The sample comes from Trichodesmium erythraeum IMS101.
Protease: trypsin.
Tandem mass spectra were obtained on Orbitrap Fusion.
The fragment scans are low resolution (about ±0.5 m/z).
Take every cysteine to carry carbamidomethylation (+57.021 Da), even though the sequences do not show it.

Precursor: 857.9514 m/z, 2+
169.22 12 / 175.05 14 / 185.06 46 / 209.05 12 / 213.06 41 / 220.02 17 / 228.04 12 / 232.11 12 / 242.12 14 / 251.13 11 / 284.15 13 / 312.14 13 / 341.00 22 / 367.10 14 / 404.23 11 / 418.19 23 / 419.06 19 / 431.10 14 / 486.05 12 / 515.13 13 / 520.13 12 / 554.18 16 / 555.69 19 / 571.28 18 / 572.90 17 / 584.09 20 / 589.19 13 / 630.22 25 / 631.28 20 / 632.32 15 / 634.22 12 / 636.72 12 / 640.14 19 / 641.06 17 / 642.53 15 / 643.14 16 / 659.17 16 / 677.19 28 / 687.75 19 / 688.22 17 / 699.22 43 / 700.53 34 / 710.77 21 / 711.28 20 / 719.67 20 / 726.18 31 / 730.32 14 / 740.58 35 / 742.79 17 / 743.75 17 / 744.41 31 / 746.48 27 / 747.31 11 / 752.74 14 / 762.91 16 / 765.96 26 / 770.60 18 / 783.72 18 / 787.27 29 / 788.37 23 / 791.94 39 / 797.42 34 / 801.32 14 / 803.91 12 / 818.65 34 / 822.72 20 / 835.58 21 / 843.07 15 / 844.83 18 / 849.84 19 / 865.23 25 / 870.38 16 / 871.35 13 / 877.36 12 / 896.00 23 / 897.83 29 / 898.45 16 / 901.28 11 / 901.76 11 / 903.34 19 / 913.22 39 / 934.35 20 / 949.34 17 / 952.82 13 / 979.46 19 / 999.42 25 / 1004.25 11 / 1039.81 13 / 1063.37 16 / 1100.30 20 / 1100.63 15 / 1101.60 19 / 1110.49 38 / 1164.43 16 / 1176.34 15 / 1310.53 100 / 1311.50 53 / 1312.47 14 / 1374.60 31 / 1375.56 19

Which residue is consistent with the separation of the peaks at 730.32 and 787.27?
A difference of 56.95 is observed; it matches glycine (G), residue mass 57.02.

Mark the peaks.
y1 at 175.05, y2 at 232.11, y3 at 418.19, y5 at 659.17, y6 at 730.32, y7 at 787.27, y8 at 934.35, y9 at 1063.37, y10 at 1164.43, y12 at 1374.60, b2 at 213.06, b3 at 341.00, b6-H2O at 634.22, a2 at 185.06, y12 isotope at 1375.56

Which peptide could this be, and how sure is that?
VIQPLTEM[Oxidation]GAQIWGR
Probability: 99%